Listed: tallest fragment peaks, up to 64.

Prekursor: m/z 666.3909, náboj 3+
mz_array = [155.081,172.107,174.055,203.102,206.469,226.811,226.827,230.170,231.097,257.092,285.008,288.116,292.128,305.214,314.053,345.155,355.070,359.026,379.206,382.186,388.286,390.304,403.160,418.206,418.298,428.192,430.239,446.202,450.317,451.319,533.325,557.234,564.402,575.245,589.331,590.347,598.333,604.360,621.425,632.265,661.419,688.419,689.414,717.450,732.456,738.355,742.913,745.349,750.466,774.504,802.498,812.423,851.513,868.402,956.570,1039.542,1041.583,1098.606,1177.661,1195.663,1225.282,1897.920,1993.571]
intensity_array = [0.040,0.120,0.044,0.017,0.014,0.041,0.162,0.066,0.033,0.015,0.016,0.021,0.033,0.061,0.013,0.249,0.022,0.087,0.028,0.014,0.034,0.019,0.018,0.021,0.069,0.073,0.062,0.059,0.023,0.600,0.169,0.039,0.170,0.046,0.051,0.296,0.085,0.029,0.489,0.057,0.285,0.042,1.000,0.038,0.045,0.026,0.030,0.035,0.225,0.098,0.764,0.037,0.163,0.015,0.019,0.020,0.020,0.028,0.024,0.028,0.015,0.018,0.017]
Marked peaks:
y_1: 451.319
y_2: 564.402
y_3: 621.425
y_4: 750.466
y_5: 851.513
y_6: 1041.583
y_7: 1098.606
y_8: 1195.663
y_8++: 598.333
b_1: 418.298
b_2: 533.325
b_3: 590.347
b_4: 689.414
b_5: 802.498
b_7: 956.570
y_4-H2O: 732.456
y_8-H2O: 1177.661
y_8-H2O++: 589.331
a_1: 390.304
a_4: 661.419
a_5: 774.504
int. PG: 155.081
int. TE-CO: 203.102
int. TE: 231.097
int. TEG: 288.116
int. W(+3.99)T: 292.128
int. PGW(+3.99): 345.155
int. PGW(+3.99)T: 446.202
int. PGW(+3.99)TE: 575.245
int. PGW(+3.99)TEG: 632.265
tag ion: 305.214
Suggested sequence: (+304.21)-LDGVIPGW(+3.99)TEGLK(+304.21) 0.90
Monoisotopic mass: 1996.1490 Da; Error: +0.9 ppm; Backbone bonds with an ion: 12 of 12; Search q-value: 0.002; Observed mass: 1996.151 Da; Residues the ladder does not order: none

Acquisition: The peptides come from proteins digested with trypsin. Measured on Orbitrap Fusion Lumos.